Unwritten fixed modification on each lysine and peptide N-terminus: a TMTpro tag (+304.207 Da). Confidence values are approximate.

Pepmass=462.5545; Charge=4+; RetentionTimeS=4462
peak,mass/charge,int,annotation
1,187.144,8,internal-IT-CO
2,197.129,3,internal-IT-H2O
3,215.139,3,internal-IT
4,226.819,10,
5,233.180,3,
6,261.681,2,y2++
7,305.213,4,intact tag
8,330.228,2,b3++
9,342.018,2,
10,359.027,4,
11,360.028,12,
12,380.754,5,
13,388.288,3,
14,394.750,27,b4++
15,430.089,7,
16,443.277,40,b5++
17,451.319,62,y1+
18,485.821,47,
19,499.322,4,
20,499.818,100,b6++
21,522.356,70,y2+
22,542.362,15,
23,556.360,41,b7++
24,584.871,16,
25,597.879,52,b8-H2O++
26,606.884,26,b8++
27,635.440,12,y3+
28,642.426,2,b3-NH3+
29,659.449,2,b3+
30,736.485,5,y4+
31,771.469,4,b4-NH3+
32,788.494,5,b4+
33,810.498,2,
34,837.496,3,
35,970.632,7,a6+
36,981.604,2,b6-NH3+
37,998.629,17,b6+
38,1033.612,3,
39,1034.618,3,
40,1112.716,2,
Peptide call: RVVEPLITLAK
Estimated probability: 99%
Formula: C73[13C]14H153N17[15N]4O21
Calculated mass: 1846.1901 Da
Share of listed intensity explained: 78%
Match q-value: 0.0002
Precursor neutral mass: 1846.189 Da
Residues the ladder does not order: R1-V3

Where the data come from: The protease used was trypsin. Instrument used: Orbitrap Fusion Lumos.